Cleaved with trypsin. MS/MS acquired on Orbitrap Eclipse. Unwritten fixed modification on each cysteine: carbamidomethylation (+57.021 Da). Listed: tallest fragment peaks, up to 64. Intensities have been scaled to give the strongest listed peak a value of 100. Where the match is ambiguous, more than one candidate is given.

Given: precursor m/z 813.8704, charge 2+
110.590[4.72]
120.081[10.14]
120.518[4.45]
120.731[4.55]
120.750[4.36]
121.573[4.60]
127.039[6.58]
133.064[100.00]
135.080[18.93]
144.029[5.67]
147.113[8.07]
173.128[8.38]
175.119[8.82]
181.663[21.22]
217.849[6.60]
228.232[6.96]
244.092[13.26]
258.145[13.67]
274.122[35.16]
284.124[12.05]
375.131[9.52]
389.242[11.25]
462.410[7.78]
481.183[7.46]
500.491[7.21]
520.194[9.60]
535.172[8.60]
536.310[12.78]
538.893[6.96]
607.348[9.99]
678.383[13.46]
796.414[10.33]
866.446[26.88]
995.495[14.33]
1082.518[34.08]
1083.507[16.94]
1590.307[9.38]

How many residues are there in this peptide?
Residues: 15.

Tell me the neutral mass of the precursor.
That works out to 1625.726 Da: (m/z − 1.00728) × 2.

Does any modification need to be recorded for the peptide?
No.

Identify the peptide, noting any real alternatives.
ATEDQSEGMAAFIEK, high

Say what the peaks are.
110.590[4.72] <n/a>
120.081[10.14] <immonium F>
120.518[4.45] <n/a>
120.731[4.55] <n/a>
120.750[4.36] <n/a>
121.573[4.60] <n/a>
127.039[6.58] <n/a>
133.064[100.00] <n/a>
135.080[18.93] <n/a>
144.029[5.67] <n/a>
147.113[8.07] <y_1>
173.128[8.38] <n/a>
175.119[8.82] <n/a>
181.663[21.22] <n/a>
217.849[6.60] <n/a>
228.232[6.96] <n/a>
244.092[13.26] <n/a>
258.145[13.67] <y_2-H2O>
274.122[35.16] <int MAA>
284.124[12.05] <b_3-H2O>
375.131[9.52] <n/a>
389.242[11.25] <y_3>
462.410[7.78] <n/a>
481.183[7.46] <n/a>
500.491[7.21] <n/a>
520.194[9.60] <n/a>
535.172[8.60] <n/a>
536.310[12.78] <y_4>
538.893[6.96] <n/a>
607.348[9.99] <y_5>
678.383[13.46] <y_6>
796.414[10.33] <n/a>
866.446[26.88] <y_8>
995.495[14.33] <y_9>
1082.518[34.08] <y_10>
1083.507[16.94] <n/a>
1590.307[9.38] <n/a>

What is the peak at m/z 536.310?
The annotation at m/z 536.310 is y_4, which stands for the last 4 residues (FIEK), charge 1+.

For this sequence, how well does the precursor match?
The error is +1.2 ppm, given a calculated m/z of 813.8694.